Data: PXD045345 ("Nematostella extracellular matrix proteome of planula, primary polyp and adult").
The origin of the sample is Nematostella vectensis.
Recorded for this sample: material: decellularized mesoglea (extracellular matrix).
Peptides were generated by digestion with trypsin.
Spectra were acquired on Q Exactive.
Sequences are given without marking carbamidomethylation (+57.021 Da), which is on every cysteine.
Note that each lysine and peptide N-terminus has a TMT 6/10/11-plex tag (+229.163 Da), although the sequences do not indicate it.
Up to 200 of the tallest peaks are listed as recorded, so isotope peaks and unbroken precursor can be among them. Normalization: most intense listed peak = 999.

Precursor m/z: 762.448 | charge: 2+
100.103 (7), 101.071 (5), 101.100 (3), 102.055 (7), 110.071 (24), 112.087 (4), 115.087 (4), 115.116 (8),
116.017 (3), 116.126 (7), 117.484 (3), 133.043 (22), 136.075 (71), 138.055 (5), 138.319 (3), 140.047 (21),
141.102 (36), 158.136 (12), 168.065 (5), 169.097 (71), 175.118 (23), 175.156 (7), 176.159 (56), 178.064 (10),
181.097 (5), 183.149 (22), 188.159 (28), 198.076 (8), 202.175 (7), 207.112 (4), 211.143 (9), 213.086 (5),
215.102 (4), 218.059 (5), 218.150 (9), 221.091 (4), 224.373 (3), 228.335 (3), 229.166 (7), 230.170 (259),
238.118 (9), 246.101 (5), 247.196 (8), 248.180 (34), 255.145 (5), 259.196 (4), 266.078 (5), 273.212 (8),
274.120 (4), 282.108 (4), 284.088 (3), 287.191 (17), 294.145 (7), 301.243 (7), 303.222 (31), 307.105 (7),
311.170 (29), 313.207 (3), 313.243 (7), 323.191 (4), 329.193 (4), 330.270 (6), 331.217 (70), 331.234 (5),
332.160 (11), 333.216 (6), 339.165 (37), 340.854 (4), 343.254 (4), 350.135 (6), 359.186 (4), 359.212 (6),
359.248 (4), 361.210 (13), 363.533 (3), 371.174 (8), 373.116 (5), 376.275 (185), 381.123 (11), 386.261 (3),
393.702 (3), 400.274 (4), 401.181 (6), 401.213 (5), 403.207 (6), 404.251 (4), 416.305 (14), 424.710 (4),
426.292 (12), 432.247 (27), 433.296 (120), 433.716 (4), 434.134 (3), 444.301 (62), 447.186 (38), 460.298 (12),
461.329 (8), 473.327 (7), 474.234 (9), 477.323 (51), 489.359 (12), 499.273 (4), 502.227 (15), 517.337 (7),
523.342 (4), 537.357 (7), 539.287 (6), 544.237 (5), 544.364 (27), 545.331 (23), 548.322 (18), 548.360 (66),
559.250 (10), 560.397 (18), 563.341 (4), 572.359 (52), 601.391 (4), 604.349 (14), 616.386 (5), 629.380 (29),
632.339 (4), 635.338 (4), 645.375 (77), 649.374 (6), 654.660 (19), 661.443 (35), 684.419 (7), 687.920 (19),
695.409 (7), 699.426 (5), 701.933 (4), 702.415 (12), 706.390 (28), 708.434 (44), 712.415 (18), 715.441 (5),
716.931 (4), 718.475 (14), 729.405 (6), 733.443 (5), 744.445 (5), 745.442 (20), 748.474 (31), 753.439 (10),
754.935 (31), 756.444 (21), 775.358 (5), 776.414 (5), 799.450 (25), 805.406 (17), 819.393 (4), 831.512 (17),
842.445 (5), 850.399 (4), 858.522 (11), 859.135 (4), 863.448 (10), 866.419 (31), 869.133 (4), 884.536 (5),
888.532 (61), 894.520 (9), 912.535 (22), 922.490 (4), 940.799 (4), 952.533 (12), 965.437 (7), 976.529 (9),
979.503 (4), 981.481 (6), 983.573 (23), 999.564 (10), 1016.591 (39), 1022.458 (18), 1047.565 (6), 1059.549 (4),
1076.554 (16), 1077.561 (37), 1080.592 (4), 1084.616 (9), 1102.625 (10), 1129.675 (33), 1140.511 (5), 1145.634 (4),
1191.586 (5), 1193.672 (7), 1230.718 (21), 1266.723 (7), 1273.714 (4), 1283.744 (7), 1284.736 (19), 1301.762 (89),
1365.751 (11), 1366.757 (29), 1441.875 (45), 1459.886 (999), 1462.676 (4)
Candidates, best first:
1. TLQGM[Oxidation]SIATK | 0.99
Elemental formula: C60[13C]8H120N14[15N]2O20S
Calculated monoisotopic mass: 1522.8795 Da
Explained intensity: 29%
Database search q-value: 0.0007
Protein match: MACPF domain-containing protein (NEMVEDRAFT_v1g196264, A7RF42)
Fragment ions: immonium Q (101.07) | whole tag (230.17) | a1 (303.22) | b1 (331.22) | y1-NH3 (359.25) | y1 (376.28) | a2 (416.31) | b2-H2O (426.29) | b2 (444.30) | y2-NH3 (460.30) | y2 (477.32) | a3 (544.36) | y3 (548.36) | b3 (572.36) | b4 (629.38) | y4 (661.44) | b5-CH4SO (712.42) | y5 (748.47) | precursor-H2O^2 (753.44) | b5 (776.41) | b6-CH4SO (799.45) | y6-CH4SO (831.51) | b6 (863.45) | y7-CH4SO (888.53) | b7-CH4SO (912.54) | y7 (952.53) | b7 (976.53) | b8-CH4SO (983.57) | y8-CH4SO (1016.59) | b8 (1047.57) | y8 (1080.59) | b9-CH4SO (1084.62) | y9-CH4SO (1129.68) | y9 (1193.67)